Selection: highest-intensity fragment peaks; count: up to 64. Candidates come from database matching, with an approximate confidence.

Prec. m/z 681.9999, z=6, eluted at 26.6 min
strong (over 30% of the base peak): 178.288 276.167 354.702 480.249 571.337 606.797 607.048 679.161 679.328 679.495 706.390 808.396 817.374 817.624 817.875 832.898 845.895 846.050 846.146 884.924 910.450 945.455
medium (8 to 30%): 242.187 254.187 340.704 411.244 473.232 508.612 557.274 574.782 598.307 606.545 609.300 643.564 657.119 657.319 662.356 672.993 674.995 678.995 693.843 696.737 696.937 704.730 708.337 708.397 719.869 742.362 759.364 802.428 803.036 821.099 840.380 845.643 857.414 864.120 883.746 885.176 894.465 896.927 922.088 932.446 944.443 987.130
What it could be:
#1 ARPFVHIMQDKDIEENYHAQFMEQALHQAGFETR (confidence 0.99)
Mods: none
Theoretical neutral mass: 4085.9265 Da
Precursor error: +7.1 ppm
Intensity explained: 46%
Cleavages seen: 17 of 33
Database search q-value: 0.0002
Taxon: Escherichia coli
Precursor neutral mass: 4085.956 Da
Order taken from the database: A1-V5, M8-D10, E15-H18, E23-L26, Q28-A29, G30-E32, T33-R34
Identified fragments: 276.17 y_2, 354.70 b_6^2, 411.24 b_7^2, 473.23 y_8^2, 480.25 b_12^3, 571.34 b_5, 598.31 b_10^2, 609.30 y_5, 662.36 b_11^2, 679.00 p-18^6, 679.16 p-17^6, 679.33 p-17^6 M+1, 679.50 p-17^6 M+2, 693.84 y_12^2, 708.40 b_6, 719.87 b_12^2, 759.36 y_13^2, 803.04 y_20^3, 808.40 y_7, 832.90 y_14^2, 846.05 y_21^3, 857.41 b_21^3, 883.75 y_22^3, 896.93 y_15^2, 922.09 y_23^3, 932.45 y_16^2, 945.46 y_8

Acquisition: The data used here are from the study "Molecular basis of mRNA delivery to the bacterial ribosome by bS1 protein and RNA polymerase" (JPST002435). The sample comes from Escherichia coli. Sample details: fraction: peptide SEC fraction 6. The enzyme used for digestion was trypsin. Peptides were fragmented with HCD and the spectra were recorded on Orbitrap Fusion Lumos.